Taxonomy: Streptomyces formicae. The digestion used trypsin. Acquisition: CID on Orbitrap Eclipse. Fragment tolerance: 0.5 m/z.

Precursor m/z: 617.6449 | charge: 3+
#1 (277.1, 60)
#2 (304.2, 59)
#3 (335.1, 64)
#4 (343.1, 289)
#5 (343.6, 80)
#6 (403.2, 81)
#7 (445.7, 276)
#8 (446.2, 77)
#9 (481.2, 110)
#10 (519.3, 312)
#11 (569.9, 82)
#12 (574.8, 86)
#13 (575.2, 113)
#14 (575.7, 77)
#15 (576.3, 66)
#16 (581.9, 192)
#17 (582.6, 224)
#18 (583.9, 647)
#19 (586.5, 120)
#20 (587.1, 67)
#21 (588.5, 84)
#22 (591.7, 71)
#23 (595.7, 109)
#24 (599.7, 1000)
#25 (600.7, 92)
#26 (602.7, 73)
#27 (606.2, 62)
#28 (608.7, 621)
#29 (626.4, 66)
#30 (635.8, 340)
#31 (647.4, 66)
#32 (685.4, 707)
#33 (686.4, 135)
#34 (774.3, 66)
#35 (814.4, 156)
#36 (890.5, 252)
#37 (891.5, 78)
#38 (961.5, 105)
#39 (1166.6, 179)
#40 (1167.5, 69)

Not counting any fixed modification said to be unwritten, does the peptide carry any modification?
Yes, the peptide carries a TMTpro tag on the N-terminus.

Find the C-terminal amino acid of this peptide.
The residue is arginine (R).

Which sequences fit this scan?
(+304.21)-QVDNEFEPGQVER, 0.99

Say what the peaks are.
685.4 (y6), 583.9 (b7^2+), 519.3 (b6^2+), 343.1 (y6^2+), 445.7 (b5^2+), 890.5 (b5), 1166.6 (b7), 814.4 (y7), 686.4 (y6 isotope), 481.2 (y8^2+), 961.5 (y8), 574.8 (b7-18^2+), 588.5 (y5), 403.2 (y3), 891.5 (b5 isotope), 602.7 (y10^2+), 1167.5 (b7 isotope), 774.3 (b11^2+), 647.4 (b3), 304.2 (y2)